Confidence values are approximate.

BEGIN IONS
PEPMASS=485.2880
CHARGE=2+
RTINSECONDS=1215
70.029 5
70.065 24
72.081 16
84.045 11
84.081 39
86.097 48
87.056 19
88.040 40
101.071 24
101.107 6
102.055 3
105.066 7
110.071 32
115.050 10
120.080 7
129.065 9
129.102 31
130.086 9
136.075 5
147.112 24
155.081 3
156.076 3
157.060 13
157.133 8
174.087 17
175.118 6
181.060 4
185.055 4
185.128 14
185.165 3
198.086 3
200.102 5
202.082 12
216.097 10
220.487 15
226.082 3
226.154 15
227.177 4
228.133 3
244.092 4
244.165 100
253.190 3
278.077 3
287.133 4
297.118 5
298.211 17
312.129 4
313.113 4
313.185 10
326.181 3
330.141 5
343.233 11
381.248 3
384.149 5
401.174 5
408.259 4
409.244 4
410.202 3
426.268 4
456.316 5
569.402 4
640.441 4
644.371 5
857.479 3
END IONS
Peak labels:
ion	m/z
y1	147.11
y2	244.17
y3	343.23
y4	456.32
y5	569.40
y6	640.44
b2	202.08
b3	330.14
b4	401.17
y1-H2O	129.10
y1-NH3	130.09
y2-H2O	226.15
b2-NH3	185.06
b3-H2O	312.13
b3-NH3	313.11
b4-NH3	384.15
a1	87.06
a2	174.09
int AL-CO	157.13
int AL	185.13
int SQ-H2O	198.09
int QA	200.10
int SQ	216.10
int SQA	287.13
int ALL	298.21
int QAL	313.19
int QALL	426.27
immonium P	70.07
immonium V	72.08
immonium Q-NH3	84.05
immonium K-NH3	84.08
immonium L/I	86.10
immonium Q	101.07
immonium K	101.11
Leading candidate: NSQALLVPK
Probability correct: 0.99
Modifications: none
Precursor mass error: -4.2 ppm
Intensity explained: 71%
Bonds covered: 7 of 8
Protein match: Parasitophorous vacuolar protein 2 (PF3D7_1226900, Q8I5E9)
Taxon: Plasmodium falciparum
Measured neutral mass: 968.561 Da
Stretches of unproven order: N1-S2

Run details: The sample comes from Plasmodium falciparum 3D7. Experimental condition: genotype: episomal PfRbx1-myc expression; treatment: Myc-Trap immunoprecipitation; extract: anti-Myc immunoprecipitate eluate. Enzyme: trypsin. Spectra were recorded on Q Exactive HF using HCD fragmentation.